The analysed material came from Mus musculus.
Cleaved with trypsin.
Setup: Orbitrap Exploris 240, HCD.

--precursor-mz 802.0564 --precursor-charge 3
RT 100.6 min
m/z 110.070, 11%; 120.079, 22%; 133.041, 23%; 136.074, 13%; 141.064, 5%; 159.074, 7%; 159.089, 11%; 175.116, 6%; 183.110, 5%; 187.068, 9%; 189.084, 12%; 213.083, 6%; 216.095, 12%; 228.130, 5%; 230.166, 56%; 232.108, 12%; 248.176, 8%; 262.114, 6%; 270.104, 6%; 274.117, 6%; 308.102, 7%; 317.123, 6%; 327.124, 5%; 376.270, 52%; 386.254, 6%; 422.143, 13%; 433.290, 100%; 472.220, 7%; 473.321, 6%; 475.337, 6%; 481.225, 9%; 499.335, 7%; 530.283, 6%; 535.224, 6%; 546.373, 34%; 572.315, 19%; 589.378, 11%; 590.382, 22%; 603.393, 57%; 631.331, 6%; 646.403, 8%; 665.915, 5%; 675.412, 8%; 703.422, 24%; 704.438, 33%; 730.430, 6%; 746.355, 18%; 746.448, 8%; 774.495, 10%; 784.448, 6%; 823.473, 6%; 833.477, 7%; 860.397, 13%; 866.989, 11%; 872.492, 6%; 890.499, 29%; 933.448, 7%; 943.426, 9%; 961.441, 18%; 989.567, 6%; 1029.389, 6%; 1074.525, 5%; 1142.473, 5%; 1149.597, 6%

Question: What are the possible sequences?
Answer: STSQGFC[Carbamidomethyl]FNILC[Carbamidomethyl]VGETGIGK[TMT6plex] (prob. 0.99)

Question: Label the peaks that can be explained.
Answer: {"y2": 433.29, "y4": 603.39, "cleaved tag": 230.17, "y1": 376.27, "y3": 546.37, "y5": 704.44, "y7": 890.50, "immonium C(cam)": 133.04, "immonium F": 120.08, "int C[Carbamidomethyl]FN": 422.14, "int SQ": 216.10, "b2": 189.08, "int GE": 187.07, "y6": 833.48, "int FC[Carbamidomethyl]": 308.10, "int TG": 159.07, "int LC[Carbamidomethyl]": 274.12, "b9": 1029.39, "y8": 989.57, "int C[Carbamidomethyl]FNI": 535.22, "int C[Carbamidomethyl]VG": 317.12, "y9": 1149.60, "y7-18": 872.49, "int FN": 262.11, "b10": 1142.47, "int TG-18": 141.06, "int NI": 228.13}

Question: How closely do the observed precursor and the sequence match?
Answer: The m/z should be 802.0661 in theory, so the error is -12.1 ppm.